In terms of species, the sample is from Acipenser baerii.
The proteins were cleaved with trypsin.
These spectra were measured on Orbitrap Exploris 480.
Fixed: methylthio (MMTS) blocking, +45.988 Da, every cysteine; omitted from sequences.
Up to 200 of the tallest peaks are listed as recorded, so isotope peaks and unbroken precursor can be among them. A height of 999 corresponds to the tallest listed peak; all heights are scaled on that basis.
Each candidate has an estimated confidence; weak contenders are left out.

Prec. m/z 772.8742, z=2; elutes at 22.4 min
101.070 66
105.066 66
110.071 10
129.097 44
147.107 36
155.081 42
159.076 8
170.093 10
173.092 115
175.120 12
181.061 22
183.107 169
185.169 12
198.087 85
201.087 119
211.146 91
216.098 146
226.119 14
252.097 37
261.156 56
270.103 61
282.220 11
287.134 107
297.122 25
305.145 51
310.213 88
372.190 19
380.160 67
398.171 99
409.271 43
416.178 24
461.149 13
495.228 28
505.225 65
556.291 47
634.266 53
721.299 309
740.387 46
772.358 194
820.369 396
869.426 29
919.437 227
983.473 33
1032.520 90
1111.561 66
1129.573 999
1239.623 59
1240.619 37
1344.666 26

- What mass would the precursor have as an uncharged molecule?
  Using (m/z − 1.00728) × 2, the mass is 1543.734 Da.

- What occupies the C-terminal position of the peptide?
  K (lysine).

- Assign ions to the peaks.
  261.156: y2
505.225: y4
634.266: y5
721.299: y6
820.369: y7
919.437: y8
1032.520: y9
1129.573: y10
1344.666: y12
201.087: b2
416.178: b4
372.190: y3-H2O
1111.561: y10-H2O
1239.623: y11-H2O
398.171: b4-H2O
173.092: a2
159.076: AS internal
198.087: SQ-H2O internal
211.146: PL internal
216.098: SQ internal
226.119: QP internal
287.134: ASQ internal
310.213: PLV internal
461.149: SEDE internal
101.070: imm Q
1240.619: y11-H2O iso1

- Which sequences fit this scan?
  EASQPLVVSEDENK - 99%

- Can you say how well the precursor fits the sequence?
  Calculated m/z: 772.8756; error: -1.8 ppm.

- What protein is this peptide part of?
  Protein disulfide-isomerase (EOD39_21347, A0A444USX7, Acipenser ruthenus), residues 785 to 798 (not unique: other genes encoding it, 2).